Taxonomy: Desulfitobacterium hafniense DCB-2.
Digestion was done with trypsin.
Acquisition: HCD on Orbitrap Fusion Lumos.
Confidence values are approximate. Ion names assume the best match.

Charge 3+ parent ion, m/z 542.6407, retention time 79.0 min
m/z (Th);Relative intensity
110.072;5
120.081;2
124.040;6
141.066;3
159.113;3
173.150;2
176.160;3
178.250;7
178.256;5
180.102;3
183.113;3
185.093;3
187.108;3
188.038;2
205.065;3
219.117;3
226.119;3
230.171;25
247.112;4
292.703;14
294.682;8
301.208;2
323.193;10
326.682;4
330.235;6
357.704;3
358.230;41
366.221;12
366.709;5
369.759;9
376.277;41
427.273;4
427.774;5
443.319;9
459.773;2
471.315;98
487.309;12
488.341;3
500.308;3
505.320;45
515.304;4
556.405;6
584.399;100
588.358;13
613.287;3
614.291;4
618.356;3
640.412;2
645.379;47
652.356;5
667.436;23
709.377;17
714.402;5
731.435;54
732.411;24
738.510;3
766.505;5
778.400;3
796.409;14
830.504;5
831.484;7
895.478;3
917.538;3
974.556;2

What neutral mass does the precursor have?
The neutral mass is 1624.900 Da, from (m/z − 1.00728) × 3.

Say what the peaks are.
376.277 [y1 +K[+229.1629]] | 505.320 [y2 +E] | 652.356 [y3 +M[+15.9949]] | 326.682 [y3^2+] | 709.377 [y4 +G] | 796.409 [y5 +S] | 895.478 [y6 +V] | 358.230 [b1 +[+229.1629]-Q] | 471.315 [b2 +L] | 584.399 [b3 +L] | 731.435 [b4 +M[+15.9949]] | 830.504 [b5 +V] | 917.538 [b6 +S] | 974.556 [b7 +G] | 487.309 [y2-H2O] | 588.358 [y3-CH4SO] | 294.682 [y3-CH4SO^2+] | 645.379 [y4-CH4SO] | 732.411 [y5-CH4SO] | 778.400 [y5-H2O] | 831.484 [y6-CH4SO] | 667.436 [b4-CH4SO] | 714.402 [b4-NH3] | 766.505 [b5-CH4SO] | 330.235 [a1] | 443.319 [a2] | 556.405 [a3] | 159.113 [internal VS-CO] | 187.108 [internal VS] | 205.065 [internal GM[+15.9949]] | 219.117 [internal M[+15.9949]V-CO] | 247.112 [internal M[+15.9949]V] | 230.171 [cleaved tag]

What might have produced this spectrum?
1. [+229.1629]-QLLM[+15.9949]VSGM[+15.9949]EK[+229.1629]: confident, 99%

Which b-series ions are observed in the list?
b1, b2, b3, b4, b5, b6 and b7.

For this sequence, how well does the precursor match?
The expected m/z is 542.6384, making the error +4.2 ppm.